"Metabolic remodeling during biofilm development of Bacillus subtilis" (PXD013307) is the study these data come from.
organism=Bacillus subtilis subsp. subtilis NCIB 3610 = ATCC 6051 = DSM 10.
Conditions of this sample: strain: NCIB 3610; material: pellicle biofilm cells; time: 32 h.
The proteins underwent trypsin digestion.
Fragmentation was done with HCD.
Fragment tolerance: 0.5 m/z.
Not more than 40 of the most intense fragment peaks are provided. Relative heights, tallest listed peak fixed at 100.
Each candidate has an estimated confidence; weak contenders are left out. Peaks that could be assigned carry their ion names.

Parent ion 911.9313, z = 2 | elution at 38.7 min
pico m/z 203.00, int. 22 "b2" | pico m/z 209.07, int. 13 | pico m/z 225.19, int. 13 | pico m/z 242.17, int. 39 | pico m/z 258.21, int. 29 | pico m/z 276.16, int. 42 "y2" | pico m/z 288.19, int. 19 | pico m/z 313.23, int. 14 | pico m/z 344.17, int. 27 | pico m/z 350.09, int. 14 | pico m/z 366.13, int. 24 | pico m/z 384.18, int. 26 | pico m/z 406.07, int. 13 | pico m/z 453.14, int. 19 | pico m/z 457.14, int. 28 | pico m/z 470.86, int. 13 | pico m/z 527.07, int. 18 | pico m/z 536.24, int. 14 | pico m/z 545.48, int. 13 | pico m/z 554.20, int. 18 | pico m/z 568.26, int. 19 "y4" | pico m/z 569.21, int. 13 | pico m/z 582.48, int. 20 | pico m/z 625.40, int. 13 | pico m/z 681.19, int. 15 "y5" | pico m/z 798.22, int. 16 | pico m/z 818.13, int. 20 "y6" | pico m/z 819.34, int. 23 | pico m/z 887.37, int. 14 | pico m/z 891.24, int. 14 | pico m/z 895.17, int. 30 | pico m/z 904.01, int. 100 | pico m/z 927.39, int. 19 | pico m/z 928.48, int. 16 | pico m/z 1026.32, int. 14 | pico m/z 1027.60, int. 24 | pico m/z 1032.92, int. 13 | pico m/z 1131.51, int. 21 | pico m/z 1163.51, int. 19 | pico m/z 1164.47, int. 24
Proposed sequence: TTSDC[Carbamidomethyl]EVIVHLYEEK, probability 90%
PTMs: carbamidomethylation on C5
Elemental formula: C78H123N19O29S
Precursor error: +1.4 ppm
Matched intensity: 14%
Taxon: Bacillus subtilis
Neutral mass: 1821.848 Da
Stretches of unproven order: S3-V9, Y12-E13, E14-K15